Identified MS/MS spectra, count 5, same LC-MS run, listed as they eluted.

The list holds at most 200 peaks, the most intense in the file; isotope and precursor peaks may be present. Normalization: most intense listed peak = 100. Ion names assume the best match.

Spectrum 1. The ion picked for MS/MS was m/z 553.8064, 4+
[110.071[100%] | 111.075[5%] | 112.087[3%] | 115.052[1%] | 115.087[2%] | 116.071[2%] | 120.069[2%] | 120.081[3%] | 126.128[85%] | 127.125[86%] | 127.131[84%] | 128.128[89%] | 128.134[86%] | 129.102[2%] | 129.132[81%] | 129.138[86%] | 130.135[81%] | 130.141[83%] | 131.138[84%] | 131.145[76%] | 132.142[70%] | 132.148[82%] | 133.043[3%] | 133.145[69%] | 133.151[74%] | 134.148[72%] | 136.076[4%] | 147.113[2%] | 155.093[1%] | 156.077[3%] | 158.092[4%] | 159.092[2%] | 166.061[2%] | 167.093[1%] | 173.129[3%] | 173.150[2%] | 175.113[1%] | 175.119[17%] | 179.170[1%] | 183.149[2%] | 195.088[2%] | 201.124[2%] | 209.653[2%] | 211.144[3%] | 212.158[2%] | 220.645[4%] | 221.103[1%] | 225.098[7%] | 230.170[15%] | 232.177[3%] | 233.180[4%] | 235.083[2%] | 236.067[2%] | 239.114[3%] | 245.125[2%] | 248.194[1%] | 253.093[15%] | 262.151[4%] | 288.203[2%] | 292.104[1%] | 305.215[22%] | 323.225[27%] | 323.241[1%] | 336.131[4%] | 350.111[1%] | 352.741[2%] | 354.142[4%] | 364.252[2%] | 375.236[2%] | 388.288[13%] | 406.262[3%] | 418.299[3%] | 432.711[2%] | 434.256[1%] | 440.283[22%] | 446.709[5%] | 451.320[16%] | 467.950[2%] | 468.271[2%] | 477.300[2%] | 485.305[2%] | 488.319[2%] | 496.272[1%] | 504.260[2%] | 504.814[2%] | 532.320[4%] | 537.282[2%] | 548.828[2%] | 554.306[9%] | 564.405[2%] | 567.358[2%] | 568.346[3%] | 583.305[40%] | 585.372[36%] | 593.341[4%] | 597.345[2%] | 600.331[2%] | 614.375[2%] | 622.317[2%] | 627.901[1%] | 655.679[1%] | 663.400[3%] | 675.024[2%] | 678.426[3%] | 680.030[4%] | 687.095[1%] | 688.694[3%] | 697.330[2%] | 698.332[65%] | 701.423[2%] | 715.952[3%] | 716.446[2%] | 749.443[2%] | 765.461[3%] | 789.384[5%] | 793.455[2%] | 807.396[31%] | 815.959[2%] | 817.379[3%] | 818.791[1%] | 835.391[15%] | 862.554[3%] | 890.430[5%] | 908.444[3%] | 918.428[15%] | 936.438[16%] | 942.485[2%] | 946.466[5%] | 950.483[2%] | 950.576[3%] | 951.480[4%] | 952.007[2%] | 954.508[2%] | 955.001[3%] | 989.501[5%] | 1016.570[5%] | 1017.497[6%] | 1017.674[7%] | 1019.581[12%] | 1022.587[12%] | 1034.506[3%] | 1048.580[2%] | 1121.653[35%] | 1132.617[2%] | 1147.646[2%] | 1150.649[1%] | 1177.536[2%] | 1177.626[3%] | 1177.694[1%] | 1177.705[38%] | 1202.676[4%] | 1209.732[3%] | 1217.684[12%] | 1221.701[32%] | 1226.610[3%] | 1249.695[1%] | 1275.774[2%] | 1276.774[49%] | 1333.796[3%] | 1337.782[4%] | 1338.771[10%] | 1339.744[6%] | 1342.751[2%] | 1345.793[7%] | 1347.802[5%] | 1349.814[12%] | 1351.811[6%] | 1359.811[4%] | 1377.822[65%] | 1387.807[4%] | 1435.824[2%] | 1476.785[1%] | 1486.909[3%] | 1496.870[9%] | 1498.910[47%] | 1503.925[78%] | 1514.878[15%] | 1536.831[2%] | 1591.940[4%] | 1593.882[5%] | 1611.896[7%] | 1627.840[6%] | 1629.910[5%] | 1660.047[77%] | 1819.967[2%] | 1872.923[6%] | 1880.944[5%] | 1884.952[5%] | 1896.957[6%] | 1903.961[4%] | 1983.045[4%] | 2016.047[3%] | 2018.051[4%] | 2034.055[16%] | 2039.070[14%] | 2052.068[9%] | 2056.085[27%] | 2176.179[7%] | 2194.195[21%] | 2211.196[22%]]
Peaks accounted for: imm. H (110.071); reporter ion (128.128); reporter ion (128.134); reporter ion (127.125); reporter ion (129.138); reporter ion (126.128); reporter ion (131.138); reporter ion (127.131); reporter ion (130.141); reporter ion (132.148); reporter ion (129.132); reporter ion (130.135); reporter ion (131.145); reporter ion (133.151); reporter ion (134.148); reporter ion (132.142); reporter ion (133.145); y9 (1377.822); b3 (698.332); y8 (1276.774); b2 (583.305); y7 (1177.705); y5 (585.372); a4 (807.396); cleaved tag (305.215); a1 (440.283); y1 (175.119); b5 (936.438); b4 (835.391); y10 (1514.878); b5-H2O (918.428); int(DH) (253.093); y10-H2O (1496.870); y11-H2O (1611.896); y6 (1017.674); int(DH-CO) (225.098); b6-H2O (1017.497); b8 (1627.840); y11 (1629.910); imm. H iso1 (111.075); y9-H2O (1359.811); b12+++ (680.030); y2 (262.151); int(C[Carbamidomethyl]K[TMTpro]) (593.341); int(DHT-H2O) (336.131); imm. Y (136.076); y1-NH3 (158.092); int(DHT) (354.142); int(TV-CO) (173.129); a5 (908.444); int(HT) (239.114); imm. C(cam) (133.043); y5-NH3 (568.346); b4-H2O (817.379); imm. R-NH3 (112.087); int(PL) (211.144); int(TVC[Carbamidomethyl]K[TMTpro]) (793.455); int(TV) (201.124); y3 (375.236); y2-NH3 (245.125); int(PL-CO) (183.149); y5-H2O (567.358); b7-H2O (1177.536); y4 (488.319); b10-H2O (1819.967); int(HT-H2O) (221.103)
First choice: [TMTpro]-YDDHTVC[Carbamidomethyl]K[TMTpro]PLISR (0.99)
Formula: C85[13C]14H160N22[15N]4O28S
Measured neutral mass: 2211.196 Da
Order taken from the database: Y1-D2

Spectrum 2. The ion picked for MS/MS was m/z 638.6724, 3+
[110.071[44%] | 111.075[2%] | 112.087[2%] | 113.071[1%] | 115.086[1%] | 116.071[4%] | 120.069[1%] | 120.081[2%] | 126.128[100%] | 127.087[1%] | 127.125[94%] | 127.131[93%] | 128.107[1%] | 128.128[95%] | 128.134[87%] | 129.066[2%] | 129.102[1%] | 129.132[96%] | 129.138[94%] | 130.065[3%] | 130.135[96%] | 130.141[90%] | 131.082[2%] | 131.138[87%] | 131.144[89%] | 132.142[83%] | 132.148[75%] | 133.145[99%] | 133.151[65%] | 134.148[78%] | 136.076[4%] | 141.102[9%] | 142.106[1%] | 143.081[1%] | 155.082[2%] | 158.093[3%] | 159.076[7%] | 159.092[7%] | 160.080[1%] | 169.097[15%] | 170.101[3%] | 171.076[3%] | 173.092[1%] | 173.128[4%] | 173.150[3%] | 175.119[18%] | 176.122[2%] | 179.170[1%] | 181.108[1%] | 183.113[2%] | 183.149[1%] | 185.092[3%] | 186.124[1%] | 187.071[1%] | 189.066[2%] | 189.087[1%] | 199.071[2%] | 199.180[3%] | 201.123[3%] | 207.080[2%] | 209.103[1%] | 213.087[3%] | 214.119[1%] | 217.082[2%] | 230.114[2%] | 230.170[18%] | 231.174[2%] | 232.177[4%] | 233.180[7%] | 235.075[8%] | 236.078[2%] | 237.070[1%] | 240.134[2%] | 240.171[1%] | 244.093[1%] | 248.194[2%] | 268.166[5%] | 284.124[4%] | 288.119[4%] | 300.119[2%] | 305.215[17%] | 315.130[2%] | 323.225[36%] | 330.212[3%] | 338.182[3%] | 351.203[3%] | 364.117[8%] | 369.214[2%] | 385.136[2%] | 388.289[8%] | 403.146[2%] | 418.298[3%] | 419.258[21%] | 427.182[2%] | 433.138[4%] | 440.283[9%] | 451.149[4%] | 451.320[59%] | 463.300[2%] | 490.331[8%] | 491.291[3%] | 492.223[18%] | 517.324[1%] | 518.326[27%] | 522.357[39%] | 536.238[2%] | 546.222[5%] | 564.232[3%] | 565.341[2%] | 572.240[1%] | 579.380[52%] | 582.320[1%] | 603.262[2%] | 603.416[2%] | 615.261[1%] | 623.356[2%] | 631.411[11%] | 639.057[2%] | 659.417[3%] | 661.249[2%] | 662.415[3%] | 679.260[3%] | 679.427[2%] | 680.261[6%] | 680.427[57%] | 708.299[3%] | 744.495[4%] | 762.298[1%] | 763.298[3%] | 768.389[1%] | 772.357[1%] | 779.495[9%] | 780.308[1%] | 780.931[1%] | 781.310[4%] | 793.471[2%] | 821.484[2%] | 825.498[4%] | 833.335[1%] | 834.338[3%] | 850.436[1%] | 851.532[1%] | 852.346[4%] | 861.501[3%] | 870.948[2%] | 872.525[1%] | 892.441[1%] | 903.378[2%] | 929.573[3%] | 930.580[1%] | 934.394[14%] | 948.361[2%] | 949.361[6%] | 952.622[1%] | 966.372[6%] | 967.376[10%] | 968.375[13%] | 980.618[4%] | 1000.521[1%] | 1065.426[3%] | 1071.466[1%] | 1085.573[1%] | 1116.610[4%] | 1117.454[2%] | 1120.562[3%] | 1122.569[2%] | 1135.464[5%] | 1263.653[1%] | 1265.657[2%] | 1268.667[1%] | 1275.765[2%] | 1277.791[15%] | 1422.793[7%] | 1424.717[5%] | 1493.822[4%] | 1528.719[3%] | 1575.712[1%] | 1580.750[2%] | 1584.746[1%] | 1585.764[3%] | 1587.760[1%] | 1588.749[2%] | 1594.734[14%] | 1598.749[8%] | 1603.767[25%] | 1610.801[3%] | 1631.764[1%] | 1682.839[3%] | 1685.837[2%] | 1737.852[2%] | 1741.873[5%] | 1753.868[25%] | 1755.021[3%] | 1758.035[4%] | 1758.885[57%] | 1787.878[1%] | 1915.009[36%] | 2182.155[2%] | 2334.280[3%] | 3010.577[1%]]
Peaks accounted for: reporter ion (126.128); reporter ion (133.145); reporter ion (130.135); reporter ion (129.132); reporter ion (128.128); reporter ion (129.138); reporter ion (127.125); reporter ion (127.131); reporter ion (130.141); reporter ion (131.144); reporter ion (131.138); reporter ion (128.134); reporter ion (132.142); reporter ion (134.148); reporter ion (132.148); reporter ion (133.151); y4 (492.223); y1 (175.119); cleaved tag (305.215); y8 (934.394); imm. W (159.092); b7 (1422.793); b3 (980.618); b8 (1493.822); y6 (708.299); b1 (491.291); y1-NH3 (158.093); a1 (463.300); y1 iso1 (176.122); imm. R-NH3 (112.087); a3 (952.622)
First choice: [TMTpro]-WGK[TMTpro]PETDAMDR (0.90)
Formula: C71[13C]14H134N18[15N]4O25S
Measured neutral mass: 1912.995 Da
Order taken from the database: G2-K3, P4-E5, T6-D7, M9-D10

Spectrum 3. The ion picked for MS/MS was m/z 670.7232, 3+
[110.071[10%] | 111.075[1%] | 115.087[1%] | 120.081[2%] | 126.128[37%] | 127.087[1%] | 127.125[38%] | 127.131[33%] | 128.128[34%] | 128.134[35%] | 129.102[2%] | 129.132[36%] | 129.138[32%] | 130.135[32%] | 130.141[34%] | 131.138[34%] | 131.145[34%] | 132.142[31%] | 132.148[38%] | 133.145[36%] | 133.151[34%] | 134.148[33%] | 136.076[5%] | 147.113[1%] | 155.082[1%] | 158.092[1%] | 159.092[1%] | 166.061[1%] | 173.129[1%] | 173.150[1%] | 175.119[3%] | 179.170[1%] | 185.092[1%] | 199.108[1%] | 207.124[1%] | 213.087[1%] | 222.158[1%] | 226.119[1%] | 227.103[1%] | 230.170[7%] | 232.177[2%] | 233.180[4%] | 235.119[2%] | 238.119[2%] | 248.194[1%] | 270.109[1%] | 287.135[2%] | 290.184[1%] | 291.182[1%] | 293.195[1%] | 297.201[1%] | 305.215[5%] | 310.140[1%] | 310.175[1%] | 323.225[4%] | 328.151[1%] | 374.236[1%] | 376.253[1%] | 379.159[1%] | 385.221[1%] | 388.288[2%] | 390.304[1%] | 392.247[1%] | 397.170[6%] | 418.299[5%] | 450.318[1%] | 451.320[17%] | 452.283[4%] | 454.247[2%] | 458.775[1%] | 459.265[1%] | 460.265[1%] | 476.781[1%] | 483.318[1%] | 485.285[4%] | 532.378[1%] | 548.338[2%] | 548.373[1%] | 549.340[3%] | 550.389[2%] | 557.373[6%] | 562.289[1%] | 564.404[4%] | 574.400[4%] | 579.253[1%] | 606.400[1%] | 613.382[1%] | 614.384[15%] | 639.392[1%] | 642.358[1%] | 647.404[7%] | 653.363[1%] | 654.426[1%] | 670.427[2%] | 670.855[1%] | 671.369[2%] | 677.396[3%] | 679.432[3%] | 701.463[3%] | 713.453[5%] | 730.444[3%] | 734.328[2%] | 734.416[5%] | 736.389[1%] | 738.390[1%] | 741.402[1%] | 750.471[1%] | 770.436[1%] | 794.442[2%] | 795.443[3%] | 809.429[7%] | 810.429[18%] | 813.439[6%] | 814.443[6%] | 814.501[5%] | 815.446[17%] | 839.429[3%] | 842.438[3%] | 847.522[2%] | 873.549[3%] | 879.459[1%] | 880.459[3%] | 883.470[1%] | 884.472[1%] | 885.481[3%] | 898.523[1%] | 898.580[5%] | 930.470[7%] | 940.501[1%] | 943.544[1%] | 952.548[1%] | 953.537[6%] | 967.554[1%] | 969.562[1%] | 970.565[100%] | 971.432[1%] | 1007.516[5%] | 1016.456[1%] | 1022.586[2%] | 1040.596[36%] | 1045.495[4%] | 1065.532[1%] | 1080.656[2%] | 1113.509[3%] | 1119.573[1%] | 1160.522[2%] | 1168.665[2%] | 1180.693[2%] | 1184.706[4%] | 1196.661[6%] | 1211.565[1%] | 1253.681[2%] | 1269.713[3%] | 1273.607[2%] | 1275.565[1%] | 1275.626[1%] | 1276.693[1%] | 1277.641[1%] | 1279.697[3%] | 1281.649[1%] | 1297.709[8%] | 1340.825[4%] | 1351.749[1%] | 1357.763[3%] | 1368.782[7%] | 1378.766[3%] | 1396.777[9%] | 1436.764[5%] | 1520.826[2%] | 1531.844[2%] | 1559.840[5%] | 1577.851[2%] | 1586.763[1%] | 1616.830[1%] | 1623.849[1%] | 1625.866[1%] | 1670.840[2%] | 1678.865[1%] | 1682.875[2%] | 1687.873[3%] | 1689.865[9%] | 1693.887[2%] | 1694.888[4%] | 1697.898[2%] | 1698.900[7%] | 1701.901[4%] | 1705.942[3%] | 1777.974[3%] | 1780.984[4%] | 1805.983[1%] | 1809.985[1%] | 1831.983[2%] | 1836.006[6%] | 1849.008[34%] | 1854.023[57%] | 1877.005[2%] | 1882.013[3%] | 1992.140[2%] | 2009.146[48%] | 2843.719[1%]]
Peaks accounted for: b6 (970.565); reporter ion (132.148); reporter ion (127.125); reporter ion (126.128); y6 (1040.596); reporter ion (133.145); reporter ion (129.132); reporter ion (128.134); reporter ion (131.145); reporter ion (131.138); reporter ion (130.141); reporter ion (128.128); reporter ion (133.151); reporter ion (127.131); reporter ion (134.148); reporter ion (130.135); reporter ion (129.138); reporter ion (132.142); y1 (451.320); y2 (614.384); b10 (1396.777); b9 (1297.709); a10 (1368.782); b8 (1196.661); int(PPSD) (397.170); b6-NH3 (953.537); b2-NH3 (557.373); cleaved tag (305.215); y10 (1436.764); b11 (1559.840); y4 (814.501); imm. Y (136.076); y3 (713.453); b1 (418.299); b2 (574.400); b9-H2O (1279.697); a9 (1269.713); b10-H2O (1378.766); a8 (1168.665); a11 (1531.844); y6-H2O (1022.586); int(PET) (328.151); b3-NH3 (654.426); y5 (943.544); a1 (390.304); int(PET-H2O) (310.140); b6-H2O++ (476.781); b6-H2O (952.548)
First choice: [TMTpro]-LRPPSDPETVYK[TMTpro] (0.99)
Formula: C79[13C]14H150N18[15N]4O26
Measured neutral mass: 2009.148 Da
Order taken from the database: P3-D6

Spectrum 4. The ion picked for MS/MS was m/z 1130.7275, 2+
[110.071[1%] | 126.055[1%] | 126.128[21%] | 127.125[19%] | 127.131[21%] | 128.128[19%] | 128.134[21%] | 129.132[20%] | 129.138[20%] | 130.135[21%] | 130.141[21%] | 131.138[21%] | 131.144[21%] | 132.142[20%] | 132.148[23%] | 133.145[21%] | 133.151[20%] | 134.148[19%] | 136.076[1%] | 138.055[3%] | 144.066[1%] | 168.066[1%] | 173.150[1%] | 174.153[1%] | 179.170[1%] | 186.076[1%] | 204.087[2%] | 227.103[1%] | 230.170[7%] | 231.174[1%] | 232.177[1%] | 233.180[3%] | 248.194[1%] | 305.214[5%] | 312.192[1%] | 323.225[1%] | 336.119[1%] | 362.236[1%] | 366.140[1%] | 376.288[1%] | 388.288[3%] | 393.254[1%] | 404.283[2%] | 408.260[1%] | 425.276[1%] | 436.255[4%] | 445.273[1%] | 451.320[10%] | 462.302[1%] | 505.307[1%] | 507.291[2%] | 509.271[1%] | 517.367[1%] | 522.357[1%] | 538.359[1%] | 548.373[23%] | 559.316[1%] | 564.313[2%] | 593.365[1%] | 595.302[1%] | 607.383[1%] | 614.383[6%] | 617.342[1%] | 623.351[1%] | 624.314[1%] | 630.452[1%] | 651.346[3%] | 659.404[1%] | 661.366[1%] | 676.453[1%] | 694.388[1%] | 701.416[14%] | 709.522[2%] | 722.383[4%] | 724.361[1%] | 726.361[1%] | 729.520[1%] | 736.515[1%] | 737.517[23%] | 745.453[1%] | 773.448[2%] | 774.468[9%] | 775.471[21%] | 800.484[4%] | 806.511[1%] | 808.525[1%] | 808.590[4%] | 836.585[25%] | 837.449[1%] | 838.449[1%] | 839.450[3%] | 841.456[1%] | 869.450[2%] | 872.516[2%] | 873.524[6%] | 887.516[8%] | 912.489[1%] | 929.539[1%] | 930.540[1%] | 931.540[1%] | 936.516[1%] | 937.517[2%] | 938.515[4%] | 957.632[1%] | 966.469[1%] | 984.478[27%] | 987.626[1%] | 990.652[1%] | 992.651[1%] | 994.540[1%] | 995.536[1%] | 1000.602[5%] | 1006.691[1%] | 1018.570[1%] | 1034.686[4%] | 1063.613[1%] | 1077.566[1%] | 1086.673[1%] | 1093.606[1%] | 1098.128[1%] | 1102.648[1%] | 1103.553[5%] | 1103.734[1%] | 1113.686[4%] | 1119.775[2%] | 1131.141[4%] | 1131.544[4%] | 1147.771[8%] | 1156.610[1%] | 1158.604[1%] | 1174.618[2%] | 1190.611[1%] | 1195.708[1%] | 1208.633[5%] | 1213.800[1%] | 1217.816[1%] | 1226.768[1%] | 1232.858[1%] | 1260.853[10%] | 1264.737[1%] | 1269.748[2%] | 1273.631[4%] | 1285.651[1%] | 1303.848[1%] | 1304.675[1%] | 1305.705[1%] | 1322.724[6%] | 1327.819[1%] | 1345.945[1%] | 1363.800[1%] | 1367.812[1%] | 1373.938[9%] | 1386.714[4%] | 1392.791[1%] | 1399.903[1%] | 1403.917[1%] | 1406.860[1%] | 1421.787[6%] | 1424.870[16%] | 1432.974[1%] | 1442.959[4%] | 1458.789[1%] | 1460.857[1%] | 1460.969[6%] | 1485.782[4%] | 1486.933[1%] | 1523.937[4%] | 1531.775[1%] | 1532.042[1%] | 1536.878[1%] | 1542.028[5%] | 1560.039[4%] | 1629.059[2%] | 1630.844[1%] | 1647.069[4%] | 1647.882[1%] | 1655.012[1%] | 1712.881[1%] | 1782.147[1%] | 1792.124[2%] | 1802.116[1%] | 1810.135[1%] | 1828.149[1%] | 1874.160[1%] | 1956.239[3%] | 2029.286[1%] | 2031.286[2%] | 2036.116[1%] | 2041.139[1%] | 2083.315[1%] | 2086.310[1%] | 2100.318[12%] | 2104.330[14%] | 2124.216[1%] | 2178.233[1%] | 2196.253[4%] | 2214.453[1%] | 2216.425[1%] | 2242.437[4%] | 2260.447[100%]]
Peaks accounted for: parent (2260.447); b2 (836.585); b1 (737.517); reporter ion (132.148); reporter ion (133.145); reporter ion (131.144); reporter ion (128.134); reporter ion (127.131); reporter ion (130.141); reporter ion (126.128); reporter ion (131.138); reporter ion (130.135); reporter ion (132.142); reporter ion (133.151); reporter ion (129.132); reporter ion (129.138); reporter ion (134.148); reporter ion (127.125); reporter ion (128.128); y10 (1424.870); y3 (701.416); y1 (451.320); b6 (1260.853); b7 (1373.938); b5 (1147.771); y5 (887.516); b8 (1460.969); y2 (614.383); y6 (1000.602); cleaved tag (305.214); b9-H2O (1542.028); y11 (1523.937); a2 (808.590); b8-H2O (1442.959); y7 (1113.686); y4 (800.484); b4 (1034.686); b10 (1647.069); b9 (1560.039); b10-H2O (1629.059); a1 (709.522); a5 (1119.775); b11-H2O (1792.124); y8 (1226.768); b11 (1810.135); y10-H2O (1406.860); a8 (1432.974); a9 (1532.042); int(PTII) (425.276); a6 (1232.858); y9 (1327.819); int(PTI) (312.192); a11 (1782.147); imm. Y (136.076); int(PTIIL) (538.359); a4 (1006.691); a7 (1345.945)
First choice: [TMTpro]-K[TMTpro]VPTIILSVSYK[TMTpro] (0.99)
Formula: C88[13C]21H185N17[15N]6O26
Measured neutral mass: 2259.440 Da
Order taken from the database: none

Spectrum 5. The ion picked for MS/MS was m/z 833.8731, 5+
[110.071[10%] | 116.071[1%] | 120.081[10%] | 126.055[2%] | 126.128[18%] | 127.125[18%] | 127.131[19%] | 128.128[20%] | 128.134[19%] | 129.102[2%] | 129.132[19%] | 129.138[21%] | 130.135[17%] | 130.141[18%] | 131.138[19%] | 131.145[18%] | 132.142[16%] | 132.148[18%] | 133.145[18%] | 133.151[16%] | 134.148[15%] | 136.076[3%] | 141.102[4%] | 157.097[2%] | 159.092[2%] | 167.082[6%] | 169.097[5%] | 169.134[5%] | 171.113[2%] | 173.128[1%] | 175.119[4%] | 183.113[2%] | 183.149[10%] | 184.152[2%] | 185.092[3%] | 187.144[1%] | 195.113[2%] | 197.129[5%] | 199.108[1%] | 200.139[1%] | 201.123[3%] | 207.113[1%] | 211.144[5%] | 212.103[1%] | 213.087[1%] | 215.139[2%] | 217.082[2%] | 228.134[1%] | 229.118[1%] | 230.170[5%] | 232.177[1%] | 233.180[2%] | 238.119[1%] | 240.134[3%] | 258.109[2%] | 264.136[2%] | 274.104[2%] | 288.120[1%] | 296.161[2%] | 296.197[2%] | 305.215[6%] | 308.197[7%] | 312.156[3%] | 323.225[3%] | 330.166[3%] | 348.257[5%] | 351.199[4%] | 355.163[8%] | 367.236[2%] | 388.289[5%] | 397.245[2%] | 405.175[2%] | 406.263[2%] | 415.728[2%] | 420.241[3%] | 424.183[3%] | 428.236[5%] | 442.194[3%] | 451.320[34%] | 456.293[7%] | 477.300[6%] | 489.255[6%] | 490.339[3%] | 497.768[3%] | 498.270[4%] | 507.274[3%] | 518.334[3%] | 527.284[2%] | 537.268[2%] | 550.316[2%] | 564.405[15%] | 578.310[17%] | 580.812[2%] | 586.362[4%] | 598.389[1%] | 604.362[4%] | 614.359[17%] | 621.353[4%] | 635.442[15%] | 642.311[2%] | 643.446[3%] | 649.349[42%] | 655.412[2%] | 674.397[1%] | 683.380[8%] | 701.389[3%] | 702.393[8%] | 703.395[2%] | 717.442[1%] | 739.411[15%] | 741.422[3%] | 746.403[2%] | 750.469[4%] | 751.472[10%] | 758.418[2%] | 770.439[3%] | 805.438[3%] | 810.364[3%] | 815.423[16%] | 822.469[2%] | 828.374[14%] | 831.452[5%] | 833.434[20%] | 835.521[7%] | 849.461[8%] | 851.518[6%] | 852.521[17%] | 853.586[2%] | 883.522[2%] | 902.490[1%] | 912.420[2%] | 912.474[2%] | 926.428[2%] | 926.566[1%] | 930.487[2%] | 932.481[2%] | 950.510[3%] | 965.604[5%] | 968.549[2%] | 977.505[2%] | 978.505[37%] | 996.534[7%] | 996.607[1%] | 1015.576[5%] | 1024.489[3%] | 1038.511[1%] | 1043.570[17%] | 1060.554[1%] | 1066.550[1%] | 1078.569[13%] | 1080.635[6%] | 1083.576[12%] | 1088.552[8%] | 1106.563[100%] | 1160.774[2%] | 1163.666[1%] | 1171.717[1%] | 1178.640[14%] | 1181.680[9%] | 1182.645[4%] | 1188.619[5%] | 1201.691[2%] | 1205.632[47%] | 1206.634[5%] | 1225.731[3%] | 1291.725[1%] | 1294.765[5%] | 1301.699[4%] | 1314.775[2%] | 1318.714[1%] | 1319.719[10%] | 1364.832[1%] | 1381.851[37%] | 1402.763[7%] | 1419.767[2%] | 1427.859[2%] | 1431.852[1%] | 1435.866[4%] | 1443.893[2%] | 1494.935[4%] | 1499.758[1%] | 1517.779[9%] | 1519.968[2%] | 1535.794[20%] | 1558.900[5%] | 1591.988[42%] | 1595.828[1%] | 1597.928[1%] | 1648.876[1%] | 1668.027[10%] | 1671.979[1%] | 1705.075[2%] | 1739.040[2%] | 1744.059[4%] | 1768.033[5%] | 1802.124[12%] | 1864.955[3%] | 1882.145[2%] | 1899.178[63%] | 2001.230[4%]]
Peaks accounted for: y15 (1899.178); y12 (1591.988); b4 (649.349); y10 (1381.851); reporter ion (129.138); reporter ion (128.128); reporter ion (128.134); reporter ion (127.131); reporter ion (129.132); reporter ion (131.138); reporter ion (127.125); reporter ion (132.148); reporter ion (126.128); reporter ion (130.141); reporter ion (131.145); reporter ion (133.145); reporter ion (130.135); b3 (578.310); b8 (1043.570); reporter ion (132.142); reporter ion (133.151); b6-H2O (815.423); y7 (739.411); reporter ion (134.148); y14 (1802.124); int(PAAD) (355.163); y4 (456.293); int(PIP) (308.197); cleaved tag (305.215); a8 (1015.576); y8++ (586.362); a4 (621.353); y11 (1494.935); y1 (175.119); b1 (420.241); int(PPLPL) (518.334); int(PAADS) (442.194); int(PLK[TMTpro]) (643.446); int(AAP) (240.134); int(DPV) (312.156); b2 (507.274); int(PLPLK[TMTpro]) (853.586); int(PVV) (296.197); b5 (746.403); int(ADS) (274.104); int(PVVT) (397.245); a3 (550.316); b7 (930.487); int(AAD) (258.109); y15-NH3 (1882.145); y13 (1705.075); int(TPP) (296.161); b7-H2O (912.474); int(PLK[TMTpro]PGE) (926.566); y10-NH3 (1364.832); y8 (1171.717); a7 (902.490)
First choice: [TMTpro]-DSAAPSPIPAADSLSADPVVTPPLPLPLK[TMTpro]PGEPALR (0.90)
Formula: C177[13C]14H312N42[15N]4O56
Measured neutral mass: 4164.329 Da
Order taken from the database: S6-P7, P9-T21, P27-L28, P30-E32, P33-L35

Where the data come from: The analysed material came from Rattus norvegicus. Conditions of this sample: material: hippocampus; time: young adult (8 weeks old at start); tmt mix: ethanol gavage and water gavage rats; fraction: 6. Proteolytic enzyme: trypsin. These spectra were measured on Q Exactive HF.